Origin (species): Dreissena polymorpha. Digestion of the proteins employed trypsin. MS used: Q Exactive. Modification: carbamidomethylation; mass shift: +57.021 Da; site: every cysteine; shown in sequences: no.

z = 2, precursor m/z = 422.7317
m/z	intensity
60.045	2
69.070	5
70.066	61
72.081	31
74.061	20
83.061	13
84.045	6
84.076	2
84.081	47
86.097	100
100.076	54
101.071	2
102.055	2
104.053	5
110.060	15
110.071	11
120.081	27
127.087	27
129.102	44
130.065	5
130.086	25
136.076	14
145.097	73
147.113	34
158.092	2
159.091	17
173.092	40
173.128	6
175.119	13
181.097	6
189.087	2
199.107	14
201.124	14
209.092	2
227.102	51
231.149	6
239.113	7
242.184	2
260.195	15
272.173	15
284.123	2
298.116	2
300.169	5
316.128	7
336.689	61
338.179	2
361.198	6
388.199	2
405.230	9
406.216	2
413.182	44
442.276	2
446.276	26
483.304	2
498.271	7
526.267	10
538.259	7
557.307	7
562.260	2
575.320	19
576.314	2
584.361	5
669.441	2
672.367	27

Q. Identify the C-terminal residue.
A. It is lysine (K).

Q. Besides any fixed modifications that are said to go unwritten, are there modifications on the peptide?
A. The answer is no.

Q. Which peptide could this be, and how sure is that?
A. ATPEWLK (98%)

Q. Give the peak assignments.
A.
70.07	imm(P)
74.06	imm(T)
84.05	imm(E-H2O)
84.08	imm(K-NH3)
86.10	imm(L/I)
102.06	imm(E)
129.10	y(1)-H2O+
130.09	y(1)-NH3+
145.10	a(2)+
147.11	y(1)+
159.09	imm(W)
173.09	b(2)+
181.10	internal TP-H2O
199.11	internal TP
209.09	internal PE-H2O
227.10	internal PE
242.18	y(2)-H2O+
260.20	y(2)+
272.17	internal WL-CO
298.12	internal EW-H2O
300.17	internal WL
316.13	internal EW
336.69	y(5)++
413.18	internal PEW
446.28	y(3)+
526.27	internal PEWL
557.31	y(4)-H2O+
575.32	y(4)+
672.37	y(5)+

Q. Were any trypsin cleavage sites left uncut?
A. No missed cleavages.

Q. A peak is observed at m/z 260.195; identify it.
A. The peak at m/z 260.195 comes from y(2)+, that is, the last 2 residues (LK), charge 1+.

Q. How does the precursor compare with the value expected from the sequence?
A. The error is -0.2 ppm, given a calculated m/z of 422.7318.

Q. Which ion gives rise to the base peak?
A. m/z 86.097 is due to imm(L/I), that is, the immonium ion of leucine or isoleucine.